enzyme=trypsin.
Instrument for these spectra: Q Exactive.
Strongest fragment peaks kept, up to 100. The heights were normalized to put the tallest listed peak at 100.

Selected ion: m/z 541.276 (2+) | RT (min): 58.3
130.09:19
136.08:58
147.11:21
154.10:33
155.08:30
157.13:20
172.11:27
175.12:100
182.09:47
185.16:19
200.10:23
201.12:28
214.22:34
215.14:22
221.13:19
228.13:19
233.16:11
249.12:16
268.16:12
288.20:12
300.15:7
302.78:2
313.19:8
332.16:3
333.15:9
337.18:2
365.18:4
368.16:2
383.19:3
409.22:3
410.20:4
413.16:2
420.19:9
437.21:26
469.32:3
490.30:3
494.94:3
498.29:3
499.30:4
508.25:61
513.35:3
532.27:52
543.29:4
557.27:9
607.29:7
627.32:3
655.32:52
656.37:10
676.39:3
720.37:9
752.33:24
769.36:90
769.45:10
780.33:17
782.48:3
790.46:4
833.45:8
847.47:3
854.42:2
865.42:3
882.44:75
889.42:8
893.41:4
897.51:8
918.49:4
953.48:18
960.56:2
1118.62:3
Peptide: QAINFAFN(deam)R
Posterior probability: 0.98
Calculated monoisotopic mass: 1080.5352 Da; Intensity explained: 57%; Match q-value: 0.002; Neutral mass: 1080.537 Da
Matched peaks:
172.11 a2
175.12 y1
182.09 b2-H2O
200.10 b2
228.13 internal-IN
313.19 b3
333.15 internal-NFA
409.22 b4-H2O
410.20 b4-NH3
420.19 y3-NH3
437.21 y3
508.25 y4
532.27 precursor-H2O(2+)
557.27 b5-NH3
627.32 b6-H2O
655.32 y5
752.33 y6-NH3
769.36 y6
865.42 y7-NH3
882.44 y7
889.42 b8-H2O
953.48 y8